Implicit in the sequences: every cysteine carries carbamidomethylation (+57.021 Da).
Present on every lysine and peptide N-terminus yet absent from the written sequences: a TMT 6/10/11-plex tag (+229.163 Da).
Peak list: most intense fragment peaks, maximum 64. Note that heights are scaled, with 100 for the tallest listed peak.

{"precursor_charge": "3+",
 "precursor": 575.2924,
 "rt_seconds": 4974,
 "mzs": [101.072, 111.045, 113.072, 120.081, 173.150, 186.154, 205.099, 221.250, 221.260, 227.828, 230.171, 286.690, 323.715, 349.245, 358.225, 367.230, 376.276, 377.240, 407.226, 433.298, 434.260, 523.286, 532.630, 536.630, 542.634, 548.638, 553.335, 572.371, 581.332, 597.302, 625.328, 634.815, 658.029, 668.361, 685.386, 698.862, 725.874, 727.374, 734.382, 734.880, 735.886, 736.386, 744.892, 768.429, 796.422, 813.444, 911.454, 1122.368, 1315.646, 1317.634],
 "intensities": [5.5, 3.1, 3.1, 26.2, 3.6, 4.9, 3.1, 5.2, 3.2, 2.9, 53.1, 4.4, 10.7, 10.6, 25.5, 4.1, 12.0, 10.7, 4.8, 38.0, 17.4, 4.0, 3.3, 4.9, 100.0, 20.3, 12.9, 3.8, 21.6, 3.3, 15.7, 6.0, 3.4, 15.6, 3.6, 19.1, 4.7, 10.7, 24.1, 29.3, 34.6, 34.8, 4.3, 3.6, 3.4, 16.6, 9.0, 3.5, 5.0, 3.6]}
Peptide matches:
1. FGFSQDS(ph)GRGK - 0.99
Modified residues: phosphorylation on S7
Calculated mass: 1722.8496 Da
Precursor error: +3.3 ppm
Intensity explained: 61%
Protein: Leucine zipper putative tumor suppressor 1 (Lzts1, P60853)
Observed mass: 1722.855 Da
Peaks accounted for:
101.072 → immonium Q
120.081 → immonium F
205.099 → internal-GF
230.171 → whole tag
286.690 → y3-NH3(2+)
323.715 → y4(2+)
349.245 → a1
358.225 → y5-H3PO4(2+)
376.276 → y1
377.240 → b1
433.298 → y2
434.260 → b2
523.286 → y8-H3PO4(2+)
542.634 → precursor-H3PO4(3+)
553.335 → a3
572.371 → y3-NH3
581.332 → b3
597.302 → b9-H3PO4(2+)
625.328 → y10-H3PO4(2+)
668.361 → b4
768.429 → a5
796.422 → b5
911.454 → b6

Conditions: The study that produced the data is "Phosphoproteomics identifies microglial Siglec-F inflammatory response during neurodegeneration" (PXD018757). The sample derives from Mus musculus. Conditions of this sample: method: TMT labelled, phosphopeptide enrichment, LC-MS/MS. Proteolysis: trypsin. Fragmentation mode: HCD.